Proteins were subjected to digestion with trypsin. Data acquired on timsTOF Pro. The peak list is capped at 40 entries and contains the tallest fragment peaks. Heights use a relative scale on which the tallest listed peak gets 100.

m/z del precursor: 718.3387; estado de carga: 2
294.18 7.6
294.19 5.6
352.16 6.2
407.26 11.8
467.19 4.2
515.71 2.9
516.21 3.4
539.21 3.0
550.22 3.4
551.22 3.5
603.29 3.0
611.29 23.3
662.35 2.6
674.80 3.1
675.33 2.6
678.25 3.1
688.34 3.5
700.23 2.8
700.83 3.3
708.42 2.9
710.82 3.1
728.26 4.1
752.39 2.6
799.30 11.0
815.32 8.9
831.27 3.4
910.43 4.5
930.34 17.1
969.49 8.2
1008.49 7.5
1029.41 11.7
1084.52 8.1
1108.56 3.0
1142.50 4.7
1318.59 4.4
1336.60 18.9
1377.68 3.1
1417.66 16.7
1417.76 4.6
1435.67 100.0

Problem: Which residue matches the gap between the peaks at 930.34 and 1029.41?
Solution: Peak-to-peak difference 99.07; matches valine (V), residue mass 99.07.

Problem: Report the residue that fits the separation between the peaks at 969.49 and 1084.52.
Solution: Difference 115.03, in line with aspartate (D) (residue mass 115.03).

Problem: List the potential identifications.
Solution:
  VDHDTC(cam)AMVIFK - very high

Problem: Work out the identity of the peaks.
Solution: y2 = 294.18 | b3 = 352.16 | y3 = 407.26 | b4 = 467.19 | b5-H2O = 550.22 | y10²⁺ = 611.29 | y6 = 708.42 | b6 = 728.26 | b7 = 799.30 | b8 = 930.34 | y8 = 969.49 | b9 = 1029.41 | y9 = 1084.52 | b10 = 1142.50 | y11-H2O = 1318.59 | y11 = 1336.60 | precursor = 1435.67

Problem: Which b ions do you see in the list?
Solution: b3, b4, b6, b7, b8, b9 and b10.

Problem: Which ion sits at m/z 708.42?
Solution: The peak at m/z 708.42 is the ion y6, which here means the last 6 residues (AMVIFK), charge 1+.